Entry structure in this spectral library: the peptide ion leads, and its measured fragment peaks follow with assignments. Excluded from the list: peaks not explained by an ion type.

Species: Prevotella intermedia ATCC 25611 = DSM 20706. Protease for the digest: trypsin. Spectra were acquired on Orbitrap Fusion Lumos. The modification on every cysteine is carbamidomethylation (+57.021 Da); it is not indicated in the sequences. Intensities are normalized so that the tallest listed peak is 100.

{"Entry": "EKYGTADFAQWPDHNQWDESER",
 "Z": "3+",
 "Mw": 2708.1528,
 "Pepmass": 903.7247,
 "peak_list": [[1599.667, 22, "y12 isotope"], [1598.654, 18, "y12"], [1412.580, 100, "y11"], [1395.560, 12, "y11-NH3"], [1315.523, 11, "y10"], [1226.512, 23, "y20++"], [1218.004, 9, "y20-NH3++"], [1200.501, 40, "y9"], [1144.982, 24, "y19++"], [1136.474, 10, "y19-NH3++"], [1116.472, 8, "y18++"], [1111.508, 7, "b10"], [1065.947, 12, "y17++"], [1063.441, 22, "y8"], [1030.423, 8, "y16++"], [972.916, 12, "y15++"], [949.401, 16, "y7"], [898.052, 20, "precursor-NH3+++"], [855.849, 13, "y13-NH3++ isotope"], [855.351, 11, "y13-NH3++"], [821.339, 23, "y6"], [815.356, 8, "b14-NH3++"], [800.334, 21, "y12++ isotope"], [799.835, 12, "y12++"], [791.325, 9, "y12-NH3++"], [706.796, 24, "y11++"], [635.262, 15, "y5"], [600.757, 16, "y9++"], [520.235, 31, "y4"], [421.208, 26, "b3"], [403.197, 9, "b3-H2O"], [347.171, 12, "internal FAQ"], [258.144, 11, "b2"], [240.134, 61, "b2-H2O"], [175.119, 11, "y1"], [159.091, 18, "immonium W"], [136.075, 15, "immonium Y"], [110.071, 10, "immonium H"]]}
Estimated probability: 99%

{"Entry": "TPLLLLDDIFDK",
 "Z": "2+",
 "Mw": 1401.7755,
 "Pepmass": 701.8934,
 "peak_list": [[1204.683, 35, "y10"], [1091.597, 87, "y9"], [978.512, 100, "y8"], [865.430, 64, "y7"], [752.344, 23, "y6"], [522.292, 26, "y4"], [425.276, 32, "b4"], [409.208, 40, "y3"], [397.282, 17, "a4"], [344.145, 19, "internal LDD"], [324.228, 26, "internal PLL"], [312.191, 62, "b3"], [262.139, 28, "y2"], [211.144, 37, "internal PL"], [199.107, 44, "b2"], [183.149, 21, "internal PL-CO"], [171.112, 28, "a2"], [147.112, 20, "y1"]]}
Estimated probability: 99%

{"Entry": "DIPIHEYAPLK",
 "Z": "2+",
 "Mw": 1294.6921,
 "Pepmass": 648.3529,
 "peak_list": [[1149.586, 2, "b10"], [1067.586, 39, "y9"], [970.535, 9, "y8"], [939.456, 10, "b8"], [868.423, 3, "b7"], [857.451, 42, "y7"], [720.392, 20, "y6"], [711.345, 27, "internal PIHEYA"], [705.356, 4, "b6"], [640.309, 8, "internal PIHEY"], [591.348, 15, "y5"], [590.839, 7, "y10++"], [576.314, 3, "b5"], [534.298, 100, "y9++"], [525.293, 6, "y9-H2O++"], [501.209, 10, "internal HEYA"], [485.771, 9, "y8++"], [477.245, 6, "internal PIHE"], [430.172, 2, "internal HEY"], [429.229, 51, "y7++"], [428.286, 7, "y4"], [357.250, 17, "y3"], [348.203, 7, "internal PIH"], [326.171, 6, "b3"], [267.109, 4, "internal HE"], [260.197, 3, "y2"], [229.118, 9, "b2"], [211.144, 10, "internal IP"], [201.123, 55, "a2"], [183.149, 23, "internal IP-CO"], [147.113, 18, "y1"], [136.076, 2, "immonium Y"], [130.086, 8, "y1-NH3"], [129.102, 14, "y1-H2O"], [110.071, 8, "immonium H"]]}
Estimated probability: 99%